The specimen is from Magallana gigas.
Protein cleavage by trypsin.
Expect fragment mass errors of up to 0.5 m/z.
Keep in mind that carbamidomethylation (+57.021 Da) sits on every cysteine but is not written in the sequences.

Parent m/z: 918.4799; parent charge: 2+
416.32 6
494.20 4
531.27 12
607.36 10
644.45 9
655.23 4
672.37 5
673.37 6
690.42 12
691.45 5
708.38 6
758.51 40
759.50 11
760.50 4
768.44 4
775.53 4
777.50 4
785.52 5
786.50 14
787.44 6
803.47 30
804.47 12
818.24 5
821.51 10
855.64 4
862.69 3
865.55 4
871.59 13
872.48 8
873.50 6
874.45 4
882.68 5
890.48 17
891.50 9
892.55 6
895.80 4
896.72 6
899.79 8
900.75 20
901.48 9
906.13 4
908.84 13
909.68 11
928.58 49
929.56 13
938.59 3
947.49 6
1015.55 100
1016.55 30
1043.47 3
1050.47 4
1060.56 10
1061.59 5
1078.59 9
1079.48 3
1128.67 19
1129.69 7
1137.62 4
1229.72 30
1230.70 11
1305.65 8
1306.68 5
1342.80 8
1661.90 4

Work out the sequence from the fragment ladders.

For the precursor at m/z 918.4799 in charge state 2+, the neutral mass is 1834.945 Da.

y ladder from the C-terminus, baseline water + proton = 19.018:
y? 416.32: +397.30 = residues left unassigned
y? 531.27: +114.95 = D
y? 644.45: +113.18 = L/I
y? 758.51: +114.06 = N
y? 871.59: +113.08 = L/I
y? 928.58: +56.99 = G
y? 1015.55: +86.97 = S
y? 1128.67: +113.12 = L/I
y? 1229.72: +101.05 = T
y? 1342.80: +113.08 = L/I
Last y -> MH+ (whole peptide): 493.15 = residues left unassigned

b series | from N-terminus | start H+ (1.007):
b? 494.20: +493.19 = residues left unassigned
b? 607.36: +113.16 = L/I
b? 708.38: +101.02 = T
b? 821.51: +113.13 = L/I
b? 1078.59: +257.08 = possibly A + W, or C(+57.02) + P, or E + K/Q, or R + T (order not shown)
b? 1305.65: +227.06 = possibly A + R, or K/Q + V, or L/I + N (order not shown)
b? 1661.90: +356.25 = residues left unassigned
Step from the final b ion to the whole peptide (MH+ - H2O): 156.04 = R

Given the precursor mass, the b ion at 1661.90 and the y ion at 416.32 break bonds that are 241.26 apart: possibly K/Q + L/I (order not shown)

What the steps support is <gap 493.19>LTLSGLNLD<gap 241.26>R; they leave the rest open. Any L could be I.

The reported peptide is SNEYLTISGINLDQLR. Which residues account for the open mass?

The gap of 493.19 is SNEY, calculated 493.181.
The gap of 241.26 is QL, calculated 241.143.
Peptide mass: 1834.942 Da (calculated).

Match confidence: confident
Fragment matches:
416.32: y3
494.20: b4
531.27: y4
607.36: b5
644.45: y5
690.42: b6-H2O
708.38: b6
758.51: y6
759.50: y6 M+1
803.47: b7-H2O
818.24: y14++
821.51: b7
871.59: y7
872.48: y7 M+1
890.48: b8-H2O
928.58: y8
929.56: y8 M+1
947.49: b9-H2O
1015.55: y9
1016.55: y9 M+1
1060.56: b10-H2O
1078.59: b10
1079.48: b10 M+1
1128.67: y10
1129.69: y10 M+1
1229.72: y11
1230.70: y11 M+1
1305.65: b12
1306.68: b12 M+1
1342.80: y12
1661.90: b15